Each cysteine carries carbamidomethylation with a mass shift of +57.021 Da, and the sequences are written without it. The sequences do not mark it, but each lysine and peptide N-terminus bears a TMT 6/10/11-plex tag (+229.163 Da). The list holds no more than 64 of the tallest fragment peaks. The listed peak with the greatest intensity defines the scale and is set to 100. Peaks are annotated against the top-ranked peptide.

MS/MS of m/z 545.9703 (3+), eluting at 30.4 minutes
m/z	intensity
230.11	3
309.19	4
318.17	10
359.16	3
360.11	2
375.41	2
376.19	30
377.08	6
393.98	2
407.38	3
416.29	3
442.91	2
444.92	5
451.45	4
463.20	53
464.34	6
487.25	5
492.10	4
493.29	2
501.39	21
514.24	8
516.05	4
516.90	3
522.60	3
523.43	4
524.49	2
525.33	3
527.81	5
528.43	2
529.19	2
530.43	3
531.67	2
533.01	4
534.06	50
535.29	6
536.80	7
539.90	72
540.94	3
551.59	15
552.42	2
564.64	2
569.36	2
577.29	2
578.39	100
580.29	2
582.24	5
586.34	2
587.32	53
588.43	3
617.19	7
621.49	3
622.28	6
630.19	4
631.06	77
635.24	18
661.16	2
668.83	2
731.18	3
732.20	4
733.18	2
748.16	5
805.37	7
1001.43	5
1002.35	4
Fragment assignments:
376.19  y1 +K
463.20  y2 +S
534.06  y3 +A
635.24  y4 +T
318.17  y4^2
416.29  y6^2 +PV
661.16  b4
748.16  b5 +S
805.37  b6 +G
1001.43  b8 +PV
501.39  b8^2
551.59  b9^2 +T
587.32  b10^2 +A
631.06  b11^2 +S
578.39  b10-18^2
539.90  parent-18^3
377.08  y1 13C
464.34  y2 13C
1002.35  b8 13C
Proposed peptide: QSDTSGPVTASK
Confidence: high, 99%
Elemental formula: C63[13C]8H120N16[15N]2O25; Theoretical neutral mass: 1634.8881 Da; Intensity explained: 78%; Bond coverage: 7 of 11; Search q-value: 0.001; Organism: Mus musculus; Residues whose order the peaks leave open: Q1-T4, P7-V8

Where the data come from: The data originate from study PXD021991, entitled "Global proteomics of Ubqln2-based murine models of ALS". Species listed for the study: Homo sapiens and Mus musculus. The sample: material: hippocampus; tmt channels: Ubqln2 knockout and wild type littermates mixed; method: TMT10-plex SPS-MS3, Orbitrap Fusion; fraction: 12. Protein digestion was performed with trypsin. Fragmentation | CID. Fragment tolerance: 0.5 m/z.